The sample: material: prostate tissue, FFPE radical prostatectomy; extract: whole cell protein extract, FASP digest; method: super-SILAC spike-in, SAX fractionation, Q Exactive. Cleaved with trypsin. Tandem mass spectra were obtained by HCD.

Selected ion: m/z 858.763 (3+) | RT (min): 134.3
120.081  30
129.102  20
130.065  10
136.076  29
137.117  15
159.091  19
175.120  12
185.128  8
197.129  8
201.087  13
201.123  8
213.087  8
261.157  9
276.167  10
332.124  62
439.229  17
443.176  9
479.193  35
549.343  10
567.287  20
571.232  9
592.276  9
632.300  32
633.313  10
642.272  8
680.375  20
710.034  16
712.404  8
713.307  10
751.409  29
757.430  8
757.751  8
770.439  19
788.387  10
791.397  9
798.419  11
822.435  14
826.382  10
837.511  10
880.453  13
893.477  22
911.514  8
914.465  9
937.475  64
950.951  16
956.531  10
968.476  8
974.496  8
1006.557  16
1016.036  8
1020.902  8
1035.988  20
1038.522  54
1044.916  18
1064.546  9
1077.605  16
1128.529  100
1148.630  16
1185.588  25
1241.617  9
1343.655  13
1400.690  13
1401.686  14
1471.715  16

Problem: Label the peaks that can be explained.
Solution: 937.475 (y8), 1038.522 (y9), 120.081 (imm(F)), 136.076 (imm(Y)), 751.409 (y6), 1185.588 (y10), 567.287 (y4), 680.375 (y5), 159.091 (imm(W)), 770.439 (b7), 439.229 (y3), 1471.715 (y14), 1401.686 (y13 isotope), 201.087 (b2), 880.453 (y7), 1400.690 (y13), 1343.655 (y12), 175.120 (y1), 276.167 (y2), 956.531 (b8)

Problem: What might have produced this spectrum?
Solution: EAIKSLQWM(+15.99)AGGTFTGEALQYTR [very strong, 99%]

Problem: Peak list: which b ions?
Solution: b2, b7 and b8.

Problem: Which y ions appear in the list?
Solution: y1, y2, y3, y4, y5, y6, y7, y8, y9, y10, y12, y13 and y14.